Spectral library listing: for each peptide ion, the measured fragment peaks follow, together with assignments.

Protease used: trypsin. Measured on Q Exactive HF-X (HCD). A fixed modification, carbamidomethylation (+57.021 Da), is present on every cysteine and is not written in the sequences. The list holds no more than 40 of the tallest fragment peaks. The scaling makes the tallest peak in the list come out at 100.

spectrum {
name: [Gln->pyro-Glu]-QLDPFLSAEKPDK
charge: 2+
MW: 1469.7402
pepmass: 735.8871
MZ,I,annotation
120.0827,14.1,immonium F
129.1042,22.0,y1-H2O
130.0883,6.4,y1-NH3
136.0775,9.9,
147.1149,17.7,y1
197.1312,7.2,a2
199.1833,15.6,
201.1259,20.2,int(LS)
217.1366,49.2,int(PF-CO)
225.1267,7.2,b2
229.1212,26.6,int(LD)
245.1322,26.4,int(PF)
249.1017,6.2,
295.1156,7.0,
332.1667,6.6,
342.2073,8.8,
353.2237,8.0,
358.2175,10.9,int(PFL)
359.1970,46.8,y3
401.2086,8.0,int(LSAE)
410.1433,11.0,
437.2090,54.9,b4
487.2938,19.5,y4
509.2131,11.0,
556.2839,42.6,a5
566.3143,100.0,y10++
584.2791,43.5,b5
616.3383,9.0,y5
623.8250,6.7,y11++
687.3771,23.4,y6
697.3644,11.2,b6
774.4094,88.4,y7
784.3969,6.9,b7
845.3998,8.2,
887.4940,49.2,y8
1002.4709,10.1,
1034.5640,13.1,y9
1128.5334,6.5,
1131.6216,8.7,y10
1241.6215,9.9,
}
Posterior probability: 0.99

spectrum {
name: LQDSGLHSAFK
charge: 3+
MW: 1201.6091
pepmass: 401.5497
MZ,I,annotation
102.0567,12.2,
104.0548,14.7,
110.0731,35.6,immonium H
120.0827,52.2,immonium F
129.1042,92.4,y1-H2O
130.0883,34.7,y1-NH3
131.1198,32.3,
136.0777,42.9,
147.1150,53.1,y1
172.1183,14.3,
175.1215,39.3,
200.1059,13.8,
215.1421,86.8,
217.1400,47.0,
242.1535,17.2,b2
243.1363,36.1,
294.1847,17.0,y2
300.1590,13.7,
320.1470,22.4,
321.1500,100.0,
322.1462,20.0,
330.1669,11.4,
344.6894,15.5,
348.0596,43.6,
349.0529,17.1,
383.0975,48.1,
384.0911,20.3,
423.7330,22.9,y8++
446.2757,19.5,
452.2564,26.8,y4
481.2474,18.6,y9++
536.2726,19.0,y10-H2O++
536.7653,41.4,y10-NH3++
557.3010,17.5,
558.3721,25.3,
559.3660,28.5,
561.3211,39.7,
589.3171,24.3,y5
674.4094,27.4,
688.3851,26.2,
}
Posterior probability: 0.99

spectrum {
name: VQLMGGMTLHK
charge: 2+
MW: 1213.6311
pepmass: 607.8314
MZ,I,annotation
117.1040,23.6,
130.0517,39.2,
147.0784,100.0,
147.1145,14.1,y1
171.1150,10.9,
199.1831,27.5,
200.1420,23.4,a2
201.0898,22.4,
211.1104,21.5,b2-NH3
218.1164,75.6,
227.1786,15.3,
228.1374,88.2,b2
284.1746,19.3,y2
341.2233,23.1,b3
342.7007,15.5,
392.2363,15.9,
392.7375,24.6,
435.2824,19.0,
449.2814,14.2,
459.2610,9.8,
549.7844,10.8,y10-NH3++
685.3972,13.5,
743.3956,29.6,y7
756.4408,17.1,
757.4390,27.2,
783.4640,17.4,
784.4674,37.3,
869.5575,10.7,
874.4385,31.1,y8
896.5532,12.5,
897.5536,40.0,
904.6297,11.1,
932.6226,14.8,
968.6266,21.4,
987.5261,66.8,y9
995.6248,10.1,
996.6227,38.0,
1003.6613,11.5,
1039.6636,11.3,
1067.6595,23.0,
}
Posterior probability: 0.99

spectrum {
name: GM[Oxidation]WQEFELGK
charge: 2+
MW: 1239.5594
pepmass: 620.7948
MZ,I,annotation
102.0567,49.6,immonium E
110.0730,24.4,
120.0827,98.9,immonium F
124.0412,99.1,
129.0678,27.0,
129.1042,50.6,y1-H2O
136.0777,100.0,
141.0679,25.8,b2-CH4SO
141.1040,33.3,
143.1199,57.3,
147.0785,60.3,
147.1148,37.3,y1
159.0938,70.0,immonium W
169.0994,34.5,
169.1359,30.3,
170.0623,19.8,
171.1155,24.0,
175.0739,35.0,
175.1218,22.5,
185.1673,21.0,
187.1467,38.8,
188.0403,58.5,
197.1315,25.9,
204.1371,58.3,y2
205.0670,66.7,b2
214.0851,34.9,
215.1418,18.4,
223.1109,22.6,
256.1689,25.9,
317.2227,30.6,y3
559.2478,17.7,
588.7947,18.8,precursor-CH4SO++
593.3417,22.5,y5
722.3820,38.6,y6
821.4285,19.1,
833.4155,23.0,y7-NH3
850.4467,29.2,y7
952.5440,17.7,
955.0129,20.0,
1036.5264,65.6,y8
}
Posterior probability: 0.99